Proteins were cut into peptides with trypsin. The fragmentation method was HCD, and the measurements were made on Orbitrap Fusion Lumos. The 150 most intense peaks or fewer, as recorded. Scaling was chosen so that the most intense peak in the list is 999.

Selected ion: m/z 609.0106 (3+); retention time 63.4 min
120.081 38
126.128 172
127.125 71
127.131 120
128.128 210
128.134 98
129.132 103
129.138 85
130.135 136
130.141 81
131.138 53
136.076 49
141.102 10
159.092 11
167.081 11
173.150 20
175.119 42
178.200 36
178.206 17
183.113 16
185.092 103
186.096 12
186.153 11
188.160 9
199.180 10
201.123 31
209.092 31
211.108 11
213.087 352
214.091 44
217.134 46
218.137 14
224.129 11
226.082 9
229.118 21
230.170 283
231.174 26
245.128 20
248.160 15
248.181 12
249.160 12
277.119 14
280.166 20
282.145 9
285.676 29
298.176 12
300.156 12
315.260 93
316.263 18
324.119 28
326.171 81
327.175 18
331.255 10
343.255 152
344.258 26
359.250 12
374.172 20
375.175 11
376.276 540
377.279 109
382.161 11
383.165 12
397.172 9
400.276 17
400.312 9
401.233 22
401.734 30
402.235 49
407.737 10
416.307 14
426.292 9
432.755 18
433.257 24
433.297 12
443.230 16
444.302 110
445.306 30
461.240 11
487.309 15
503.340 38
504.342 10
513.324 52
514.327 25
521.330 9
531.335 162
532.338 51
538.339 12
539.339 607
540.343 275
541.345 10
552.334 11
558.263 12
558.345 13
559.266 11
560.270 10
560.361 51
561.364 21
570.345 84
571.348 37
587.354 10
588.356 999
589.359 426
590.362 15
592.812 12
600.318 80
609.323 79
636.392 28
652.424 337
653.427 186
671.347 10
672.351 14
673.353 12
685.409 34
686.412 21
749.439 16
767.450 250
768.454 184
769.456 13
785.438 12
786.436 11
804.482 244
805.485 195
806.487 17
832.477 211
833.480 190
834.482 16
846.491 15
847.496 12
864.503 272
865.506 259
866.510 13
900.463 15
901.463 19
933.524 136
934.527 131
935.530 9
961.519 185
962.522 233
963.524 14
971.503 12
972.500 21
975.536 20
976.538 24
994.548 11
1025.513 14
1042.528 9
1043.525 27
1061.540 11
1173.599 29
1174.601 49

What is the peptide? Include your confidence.
(+229.16)-ITSGPFEPDLYK(+229.16)
Confidence: 0.99

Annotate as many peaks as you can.
- imm. F, 120.081
- reporter, 126.128
- reporter, 127.125
- reporter, 127.131
- reporter, 128.128
- reporter, 128.134
- reporter, 129.132
- reporter, 129.138
- reporter, 130.135
- reporter, 130.141
- reporter, 131.138
- imm. Y, 136.076
- internal-PD-CO, 185.092
- internal-PD-CO iso1, 186.096
- internal-DL-CO, 201.123
- internal-PD, 213.087
- internal-PD iso1, 214.091
- internal-PF-CO, 217.134
- internal-PF-CO iso1, 218.137
- internal-DL, 229.118
- cleaved tag, 230.170
- cleaved tag iso1, 231.174
- internal-PF, 245.128
- internal-FE, 277.119
- a1, 315.260
- a1 iso1, 316.263
- internal-PDL, 326.171
- internal-PDL iso1, 327.175
- b1, 343.255
- b1 iso1, 344.258
- y1-NH3, 359.250
- internal-PFE, 374.172
- internal-PFE iso1, 375.175
- y1, 376.276
- y1 iso1, 377.279
- a2, 416.307
- b2-H2O, 426.292
- y5²⁺, 432.755
- b2, 444.302
- b2 iso1, 445.306
- a3, 503.340
- a3 iso1, 504.342
- b3-H2O, 513.324
- b3-H2O iso1, 514.327
- y2-H2O, 521.330
- b3, 531.335
- b3 iso1, 532.338
- y2, 539.339
- y2 iso1, 540.343
- y2 iso2, 541.345
- a4, 560.361
- a4 iso1, 561.364
- b4-H2O, 570.345
- b4-H2O iso1, 571.348
- b4, 588.356
- b4 iso1, 589.359
- b4 iso2, 590.362
- y3, 652.424
- y3 iso1, 653.427
- b5, 685.409
- b5 iso1, 686.412
- y4-H2O, 749.439
- y4, 767.450
- y4 iso1, 768.454
- y4 iso2, 769.456
- a6, 804.482
- a6 iso1, 805.485
- a6 iso2, 806.487
- b6, 832.477
- b6 iso1, 833.480
- b6 iso2, 834.482
- y5-H2O, 846.491
- y5-H2O iso1, 847.496
- y5, 864.503
- y5 iso1, 865.506
- y5 iso2, 866.510
- a7, 933.524
- a7 iso1, 934.527
- a7 iso2, 935.530
- b7, 961.519
- y6-H2O, 975.536
- y6-H2O iso1, 976.538
- b9, 1173.599